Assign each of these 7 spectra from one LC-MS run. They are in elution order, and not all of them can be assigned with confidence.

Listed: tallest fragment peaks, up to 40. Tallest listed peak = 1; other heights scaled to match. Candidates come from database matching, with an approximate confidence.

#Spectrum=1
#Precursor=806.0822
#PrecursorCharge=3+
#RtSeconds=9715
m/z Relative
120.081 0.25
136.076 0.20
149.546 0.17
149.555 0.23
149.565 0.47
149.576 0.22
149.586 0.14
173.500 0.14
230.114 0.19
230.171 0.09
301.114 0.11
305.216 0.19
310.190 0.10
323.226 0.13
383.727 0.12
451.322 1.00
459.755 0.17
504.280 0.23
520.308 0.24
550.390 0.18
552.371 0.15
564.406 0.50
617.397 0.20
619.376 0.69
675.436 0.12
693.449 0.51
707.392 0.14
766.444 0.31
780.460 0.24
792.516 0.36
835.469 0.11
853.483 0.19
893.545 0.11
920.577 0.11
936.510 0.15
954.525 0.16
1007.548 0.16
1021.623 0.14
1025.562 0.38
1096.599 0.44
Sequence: (tmtpro)-QALYLC(cam)PSTC(cam)SDYTK(tmtpro) via the M+1 peak
Confidence: 70%
Identified fragments:
451.322 → y1
780.460 → b4
617.397 → b3
136.076 → imm Y
305.216 → cleaved tag
552.371 → y2
893.545 → b5

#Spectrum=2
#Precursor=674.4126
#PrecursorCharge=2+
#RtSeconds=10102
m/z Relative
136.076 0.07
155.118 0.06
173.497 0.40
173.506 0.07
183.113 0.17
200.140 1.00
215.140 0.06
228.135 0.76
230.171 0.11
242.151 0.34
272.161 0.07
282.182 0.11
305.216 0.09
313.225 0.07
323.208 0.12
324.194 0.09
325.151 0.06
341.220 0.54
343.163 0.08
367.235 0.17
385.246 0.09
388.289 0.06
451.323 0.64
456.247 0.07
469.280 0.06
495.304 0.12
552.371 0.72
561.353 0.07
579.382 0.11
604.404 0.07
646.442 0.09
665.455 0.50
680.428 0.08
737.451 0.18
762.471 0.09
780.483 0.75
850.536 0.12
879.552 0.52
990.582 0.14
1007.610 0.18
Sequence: NLLQVDLTK(tmtpro)
Confidence: 99%
Matched intensity: 76%
Identified fragments:
200.140 → a2
228.135 → b2
780.483 → y4
552.371 → y2
451.323 → y1
341.220 → b3
879.552 → y5
665.455 → y3
242.151 → internal-LQ
1007.610 → y6
990.582 → y6-NH3
495.304 → y6-H2O 2+
323.208 → b3-H2O
762.471 → y4-H2O
324.194 → b3-NH3
305.216 → cleaved tag
343.163 → internal-QVD
313.225 → a3
456.247 → internal-LQVD
469.280 → b4
215.140 → internal-LT

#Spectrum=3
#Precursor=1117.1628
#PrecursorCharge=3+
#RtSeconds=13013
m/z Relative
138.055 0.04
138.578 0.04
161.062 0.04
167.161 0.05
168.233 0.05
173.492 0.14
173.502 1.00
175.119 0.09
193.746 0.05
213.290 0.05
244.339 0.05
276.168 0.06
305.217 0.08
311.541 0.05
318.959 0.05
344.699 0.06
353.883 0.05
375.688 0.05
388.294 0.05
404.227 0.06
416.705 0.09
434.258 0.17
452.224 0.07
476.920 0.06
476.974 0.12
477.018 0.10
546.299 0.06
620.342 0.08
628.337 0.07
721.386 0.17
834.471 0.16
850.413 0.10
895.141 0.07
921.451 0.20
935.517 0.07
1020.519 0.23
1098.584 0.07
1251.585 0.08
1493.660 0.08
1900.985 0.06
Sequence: (tmtpro)-EAEESAVC(cam)AVEDMEC(cam)SDTQVQEAAQTR via the M+2 peak
Confidence: 90%
Matched intensity: 29%
Identified fragments:
1020.519 → b7
921.451 → b6
434.258 → b1
850.413 → b5
175.119 → y1
1251.585 → b9
305.217 → cleaved tag
1493.660 → y13
276.168 → y2
404.227 → y3
546.299 → y5

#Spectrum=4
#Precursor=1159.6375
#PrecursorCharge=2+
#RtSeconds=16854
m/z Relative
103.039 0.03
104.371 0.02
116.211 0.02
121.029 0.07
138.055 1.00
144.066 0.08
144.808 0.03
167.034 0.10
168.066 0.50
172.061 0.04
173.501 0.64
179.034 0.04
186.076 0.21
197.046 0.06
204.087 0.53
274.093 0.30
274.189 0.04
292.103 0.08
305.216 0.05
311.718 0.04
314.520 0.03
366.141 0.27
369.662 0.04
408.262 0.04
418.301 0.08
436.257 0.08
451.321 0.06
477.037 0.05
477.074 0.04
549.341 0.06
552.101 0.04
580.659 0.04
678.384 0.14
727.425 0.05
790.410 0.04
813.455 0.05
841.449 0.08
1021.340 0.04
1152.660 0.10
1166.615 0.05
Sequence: (tmtpro)-MIEYPIDPVTQEFK(tmtpro)
Confidence: 85%
Matched intensity: 13%; Specificity: one end was not made by the enzyme
Identified fragments:
678.384 → b3
1152.660 → y7
841.449 → b4
436.257 → b1
451.321 → y1
549.341 → b2
305.216 → cleaved tag
813.455 → a4
1166.615 → b7
408.262 → a1

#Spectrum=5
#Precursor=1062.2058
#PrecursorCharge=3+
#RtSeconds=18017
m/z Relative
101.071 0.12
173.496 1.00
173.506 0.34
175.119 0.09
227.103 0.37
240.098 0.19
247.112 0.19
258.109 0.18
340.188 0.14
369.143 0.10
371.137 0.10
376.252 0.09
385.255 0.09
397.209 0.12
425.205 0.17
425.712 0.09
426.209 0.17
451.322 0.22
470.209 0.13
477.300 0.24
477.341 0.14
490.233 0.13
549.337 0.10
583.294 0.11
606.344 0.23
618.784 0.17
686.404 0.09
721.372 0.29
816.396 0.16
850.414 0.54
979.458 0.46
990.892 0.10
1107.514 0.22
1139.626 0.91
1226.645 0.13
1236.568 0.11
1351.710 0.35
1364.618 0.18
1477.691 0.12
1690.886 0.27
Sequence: (tmtpro)-ATEDEEQEQIP(ox)ELPDPNLEMGILPR via the M+1 peak
Confidence: 90%
Matched intensity: 52%
Identified fragments:
1139.626 → y10
850.414 → b5
979.458 → b6
1351.710 → y12
721.372 → b4
477.300 → b2
606.344 → b3
1107.514 → b7
240.098 → internal-EQ-H2O
258.109 → internal-EQ
1364.618 → b9
340.188 → internal-ELP
101.071 → imm Q
1477.691 → b10
1236.568 → b8
686.404 → y6
385.255 → y3
376.252 → b1
175.119 → y1

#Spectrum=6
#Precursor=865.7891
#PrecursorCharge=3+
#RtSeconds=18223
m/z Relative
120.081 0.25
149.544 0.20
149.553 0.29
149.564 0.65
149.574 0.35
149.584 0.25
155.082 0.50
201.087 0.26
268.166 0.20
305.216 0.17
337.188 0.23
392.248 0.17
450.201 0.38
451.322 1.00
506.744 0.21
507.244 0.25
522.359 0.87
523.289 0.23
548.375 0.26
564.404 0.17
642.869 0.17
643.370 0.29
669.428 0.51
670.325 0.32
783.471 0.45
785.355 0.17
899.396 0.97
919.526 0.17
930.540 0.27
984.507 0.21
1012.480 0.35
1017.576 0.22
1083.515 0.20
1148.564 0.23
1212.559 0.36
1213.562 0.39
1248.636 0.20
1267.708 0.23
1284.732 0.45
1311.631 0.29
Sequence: (tmtpro)-SMM(ox)N(deam)GGLAEVPGLSFNFAK(tmtpro)
Confidence: 95%
Matched intensity: 69%
Identified fragments:
451.322 → y1
899.396 → b6
522.359 → y2
669.428 → y3
155.082 → internal-PG
783.471 → y4
1284.732 → y9
1213.562 → b9 isotope
1212.559 → b9
1012.480 → b7
670.325 → b3
1311.631 → b10
930.540 → y5
201.087 → internal-AE
120.081 → imm F
1267.708 → y9-NH3
523.289 → b2
1148.564 → b9-CH4SO
1017.576 → y6
268.166 → internal-PGL
1083.515 → b8
642.869 → y9 2+
785.355 → b4
305.216 → cleaved tag
392.248 → b1

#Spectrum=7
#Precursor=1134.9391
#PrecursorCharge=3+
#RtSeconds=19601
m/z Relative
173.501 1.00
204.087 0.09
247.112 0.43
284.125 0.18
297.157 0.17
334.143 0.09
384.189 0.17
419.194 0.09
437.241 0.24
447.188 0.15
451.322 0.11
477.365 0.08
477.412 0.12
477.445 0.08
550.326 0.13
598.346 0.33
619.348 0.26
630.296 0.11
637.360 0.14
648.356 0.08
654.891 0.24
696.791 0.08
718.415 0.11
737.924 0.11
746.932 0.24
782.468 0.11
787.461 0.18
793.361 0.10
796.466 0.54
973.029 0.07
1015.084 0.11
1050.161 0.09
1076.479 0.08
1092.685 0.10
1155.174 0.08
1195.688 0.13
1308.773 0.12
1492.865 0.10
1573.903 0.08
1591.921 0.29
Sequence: (tmtpro)-LDDK(tmtpro)DLPSVPPLELSVPADYPAQSPM
Confidence: 90%
Matched intensity: 64%; Specificity: one end was not made by the enzyme
Identified fragments:
796.466 → b9 2+
247.112 → y2
598.346 → b5 2+
1591.921 → b9
437.241 → internal-PPLE
746.932 → b8 2+
654.891 → b6 2+
787.461 → b9-H2O 2+
284.125 → internal-PAD
297.157 → internal-PAQ
384.189 → internal-PAQS
447.188 → internal-PADY
637.360 → internal-PPLELS
550.326 → internal-PPLEL
1195.688 → b5
1308.773 → b6
737.924 → b8-H2O 2+
630.296 → y6
1492.865 → b8
793.361 → y7
334.143 → y3
648.356 → b3
1076.479 → y10
1155.174 → b16-H2O 2+
1573.903 → b9-H2O

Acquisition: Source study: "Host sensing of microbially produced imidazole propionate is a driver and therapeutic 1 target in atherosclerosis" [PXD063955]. Organism: Mus musculus. Digestion protease: trypsin. MS2 spectra: HCD, acquired on Orbitrap Fusion.